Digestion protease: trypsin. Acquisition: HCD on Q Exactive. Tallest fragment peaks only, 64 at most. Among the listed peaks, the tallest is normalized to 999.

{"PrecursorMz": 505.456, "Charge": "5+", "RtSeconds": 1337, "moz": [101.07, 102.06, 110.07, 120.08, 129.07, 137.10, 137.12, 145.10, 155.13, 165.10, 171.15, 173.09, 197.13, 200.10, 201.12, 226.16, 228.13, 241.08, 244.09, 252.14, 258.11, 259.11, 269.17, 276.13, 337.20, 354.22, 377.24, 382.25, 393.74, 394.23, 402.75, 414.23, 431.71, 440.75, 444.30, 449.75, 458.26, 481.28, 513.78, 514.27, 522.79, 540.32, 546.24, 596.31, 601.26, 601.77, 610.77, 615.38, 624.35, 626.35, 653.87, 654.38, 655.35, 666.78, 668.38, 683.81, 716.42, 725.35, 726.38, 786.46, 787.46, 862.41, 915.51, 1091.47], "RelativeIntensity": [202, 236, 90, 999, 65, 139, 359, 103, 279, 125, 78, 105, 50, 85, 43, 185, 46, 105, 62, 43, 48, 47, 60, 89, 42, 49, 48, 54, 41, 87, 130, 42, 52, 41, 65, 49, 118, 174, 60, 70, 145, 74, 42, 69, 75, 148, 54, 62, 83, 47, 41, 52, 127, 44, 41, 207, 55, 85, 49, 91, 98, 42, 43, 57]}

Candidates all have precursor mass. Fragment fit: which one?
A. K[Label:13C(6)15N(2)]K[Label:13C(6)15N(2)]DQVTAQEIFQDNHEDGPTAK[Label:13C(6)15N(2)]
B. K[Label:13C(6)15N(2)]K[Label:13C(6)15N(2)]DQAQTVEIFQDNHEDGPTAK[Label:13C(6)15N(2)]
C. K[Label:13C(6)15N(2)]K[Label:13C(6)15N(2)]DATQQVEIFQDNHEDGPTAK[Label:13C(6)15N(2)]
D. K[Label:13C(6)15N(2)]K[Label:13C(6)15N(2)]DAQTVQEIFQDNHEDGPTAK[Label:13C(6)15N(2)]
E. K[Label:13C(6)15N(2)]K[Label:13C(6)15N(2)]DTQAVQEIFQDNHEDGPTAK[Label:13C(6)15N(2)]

A. Matched b and y ions by option: 18 for A, 14 for B, 14 for C, 16 for D and 16 for E.

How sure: 99%
Peak assignments:
101.07,immonium Q
102.06,immonium E
110.07,immonium H
120.08,immonium F
137.12,b2²⁺
145.10,int(TA-CO)
155.13,y1
173.09,int(TA)
200.10,int(AQ)
201.12,int(VT)
226.16,y2
228.13,int(QV)
244.09,int(DQ)
252.14,int(K[Label:13C(6)15N(2)]D)
258.11,int(QE)
276.13,int(FQ)
394.23,b7²⁺
431.71,y8²⁺
449.75,b8-NH3²⁺
458.26,b8²⁺
481.28,y5
513.78,b9-H2O²⁺
514.27,b9-NH3²⁺
522.79,b9²⁺
546.24,y10²⁺
596.31,y6
601.26,y11-H2O²⁺
601.77,y11-NH3²⁺
615.38,b5
683.81,y12²⁺
716.42,b6
725.35,y7
787.46,b7
862.41,y8
915.51,b8
1091.47,y10